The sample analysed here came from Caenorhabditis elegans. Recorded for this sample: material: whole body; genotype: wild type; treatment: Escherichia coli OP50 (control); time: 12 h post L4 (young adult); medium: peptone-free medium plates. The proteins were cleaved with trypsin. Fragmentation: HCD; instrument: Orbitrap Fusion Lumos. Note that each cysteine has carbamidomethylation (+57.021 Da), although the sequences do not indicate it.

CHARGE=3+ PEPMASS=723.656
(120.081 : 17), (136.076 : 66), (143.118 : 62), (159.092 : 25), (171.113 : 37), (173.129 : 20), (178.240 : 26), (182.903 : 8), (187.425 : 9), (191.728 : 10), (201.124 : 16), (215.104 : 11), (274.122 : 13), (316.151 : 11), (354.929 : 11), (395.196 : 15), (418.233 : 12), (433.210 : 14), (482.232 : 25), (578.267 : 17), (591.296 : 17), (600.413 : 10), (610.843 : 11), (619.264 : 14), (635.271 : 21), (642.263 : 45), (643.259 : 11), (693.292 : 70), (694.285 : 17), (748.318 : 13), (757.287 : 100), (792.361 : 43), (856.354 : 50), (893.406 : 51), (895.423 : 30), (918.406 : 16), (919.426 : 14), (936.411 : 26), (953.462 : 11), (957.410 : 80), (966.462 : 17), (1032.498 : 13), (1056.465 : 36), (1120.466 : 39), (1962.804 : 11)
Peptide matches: {"AVFDWSTELYTVDCSTM[+15.9949]K": "99%"}
Formula: C95H141N21O33S2 | Theoretical neutral mass: 2167.9442 Da | Share of listed intensity explained: 74% | Bonds covered: 10 of 17 | Protein match: Aspartic protease 1 (asp-1, G5EEI4) | Species: Caenorhabditis elegans
Matched peaks:
120.08,immonium F
136.08,immonium Y
143.12,a2
159.09,immonium W
171.11,b2
173.13,int TV-CO
201.12,int TV
215.10,int VD
316.15,int TVD
395.20,y3
418.23,y4-CH4SO
433.21,b4
482.23,y4
642.26,y5
693.29,y6-CH4SO
757.29,y6
792.36,y7-CH4SO
856.35,y7
893.41,y8-CH4SO
918.41,b8-H2O
936.41,b8
957.41,y8
1056.47,y9-CH4SO
1120.47,y9